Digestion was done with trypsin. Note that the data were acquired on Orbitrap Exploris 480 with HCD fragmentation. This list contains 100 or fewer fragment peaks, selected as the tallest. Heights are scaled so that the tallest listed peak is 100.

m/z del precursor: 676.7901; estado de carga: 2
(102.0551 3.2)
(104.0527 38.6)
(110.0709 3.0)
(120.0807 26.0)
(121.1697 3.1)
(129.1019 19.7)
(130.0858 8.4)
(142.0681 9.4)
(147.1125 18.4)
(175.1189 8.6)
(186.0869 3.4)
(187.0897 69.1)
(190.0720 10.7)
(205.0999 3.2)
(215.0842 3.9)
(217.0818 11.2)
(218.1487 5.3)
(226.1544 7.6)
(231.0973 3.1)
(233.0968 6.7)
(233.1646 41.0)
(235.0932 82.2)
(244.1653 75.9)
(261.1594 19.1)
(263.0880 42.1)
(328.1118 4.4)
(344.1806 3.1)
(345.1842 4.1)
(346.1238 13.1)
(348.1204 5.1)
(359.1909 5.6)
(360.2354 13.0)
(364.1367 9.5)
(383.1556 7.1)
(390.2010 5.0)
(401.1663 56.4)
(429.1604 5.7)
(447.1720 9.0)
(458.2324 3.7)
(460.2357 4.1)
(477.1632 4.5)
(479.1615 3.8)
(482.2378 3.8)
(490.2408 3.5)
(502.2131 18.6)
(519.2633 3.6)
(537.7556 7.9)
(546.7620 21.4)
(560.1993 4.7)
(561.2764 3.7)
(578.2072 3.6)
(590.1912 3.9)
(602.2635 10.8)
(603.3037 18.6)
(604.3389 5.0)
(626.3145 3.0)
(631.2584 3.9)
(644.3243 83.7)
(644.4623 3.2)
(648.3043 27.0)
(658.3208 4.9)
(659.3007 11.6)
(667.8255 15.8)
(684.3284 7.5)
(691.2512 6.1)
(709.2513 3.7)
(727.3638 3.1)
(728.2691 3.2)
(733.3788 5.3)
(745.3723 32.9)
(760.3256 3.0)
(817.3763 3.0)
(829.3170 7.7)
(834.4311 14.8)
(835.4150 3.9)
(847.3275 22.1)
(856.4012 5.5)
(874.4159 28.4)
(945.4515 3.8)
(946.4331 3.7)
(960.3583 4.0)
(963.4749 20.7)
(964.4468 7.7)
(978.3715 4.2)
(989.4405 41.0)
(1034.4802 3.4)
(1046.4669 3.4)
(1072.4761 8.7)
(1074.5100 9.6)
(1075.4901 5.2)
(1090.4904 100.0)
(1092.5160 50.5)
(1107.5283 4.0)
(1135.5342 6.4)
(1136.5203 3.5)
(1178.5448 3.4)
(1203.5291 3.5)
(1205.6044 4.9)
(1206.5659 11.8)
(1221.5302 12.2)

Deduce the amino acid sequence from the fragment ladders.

The neutral mass calculated from the precursor m/z 676.7901 and charge 2+ is 1351.566 Da.

From a start of water plus a proton (19.018), the y ions read from the C-terminal end:
y1 147.1125: +128.0947 = K
y2 244.1653: +97.0528 = P
y3 359.1909: +115.0256 = D
y4 460.2357: +101.0448 = T
y6 644.3243: +184.0886 = a mass that would fit P + S
y7 745.3723: +101.0480 = T
y8 874.4159: +129.0436 = E
y9 989.4405: +115.0246 = D
y10 1090.4904: +101.0499 = T
y11 1221.5302: +131.0398 = M
From the last y ion up to MH+: 131.04 = M

Series: b; read from: N-terminus; start: a proton (1.007):
b2 263.0880: +262.0807 = a mass that would fit D + F, or D + M(+15.99), or M + M
b3 364.1367: +101.0487 = T
b4 479.1615: +115.0248 = D
b6 709.2513: +230.0898 = a mass that would fit E + T, or M + V

Sequence with mass gaps: MMTDET(184.0886 Da)TDPK.

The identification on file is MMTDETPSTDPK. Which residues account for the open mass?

PS accounts for the 184.0886 gap (calc. 184.085).
Whole peptide: calculated 1351.564 Da, measured 1351.566.

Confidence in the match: almost certain, 99%
Explained peaks:
102.0551	imm. E
104.0527	imm. M
129.1019	y1-H2O+
130.0858	y1-NH3+
147.1125	y1+
205.0999	int(MT-CO)
215.0842	int(MT-H2O)
217.0818	int(TD)
226.1544	y2-H2O+
231.0973	int(ET)
233.0968	int(MT)
235.0932	a2+
244.1653	y2+
263.0880	b2+
346.1238	b3-H2O+
348.1204	int(MTD)
359.1909	y3+
364.1367	b3+
401.1663	int(PSTD)
447.1720	int(TDET)
460.2357	y4+
477.1632	int(MTDE)
479.1615	b4+
590.1912	b5-H2O+
602.2635	y11-H2O++
626.3145	y6-H2O+
644.3243	y6+
709.2513	b6+
727.3638	y7-H2O+
745.3723	y7+
856.4012	y8-H2O+
874.4159	y8+
989.4405	y9+
1072.4761	y10-H2O+
1090.4904	y10+
1203.5291	y11-H2O+
1221.5302	y11+
Likely co-fragmented peptide: FLEETERETAK, 2+, precursor 676.84. Ions: y2+ 218.1487, b2+ 261.1594, b3+ 390.2010, y5+ 604.3389, y6+ 733.3788, y7+ 834.4311, y8+ 963.4749, b8+ 1034.4802, y9+ 1092.5160, y10+ 1205.6044, b10+ 1206.5659